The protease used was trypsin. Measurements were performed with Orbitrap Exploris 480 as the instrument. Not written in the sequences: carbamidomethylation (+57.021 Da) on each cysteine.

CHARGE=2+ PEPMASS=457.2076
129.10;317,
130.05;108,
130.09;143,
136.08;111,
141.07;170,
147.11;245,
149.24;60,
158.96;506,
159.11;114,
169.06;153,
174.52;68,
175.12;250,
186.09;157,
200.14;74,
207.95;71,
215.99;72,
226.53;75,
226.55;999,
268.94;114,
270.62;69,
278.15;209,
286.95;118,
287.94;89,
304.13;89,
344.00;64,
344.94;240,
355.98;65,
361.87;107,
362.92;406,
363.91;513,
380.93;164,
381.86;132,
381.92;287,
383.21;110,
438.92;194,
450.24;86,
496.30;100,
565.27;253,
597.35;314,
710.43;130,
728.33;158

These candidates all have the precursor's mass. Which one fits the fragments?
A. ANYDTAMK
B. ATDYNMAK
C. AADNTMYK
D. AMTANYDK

A, namely ANYDTAMK. The number of matched b and y ions is 6 for A, 1 for B, 1 for C and 2 for D.

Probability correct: 99%
Peak identities: y1 (147.11); y2 (278.15); y4 (450.24); y5 (565.27); y6 (728.33); b2 (186.09); y1-18 (129.10); y1-17 (130.09); b2-17 (169.06); immonium Y (136.08)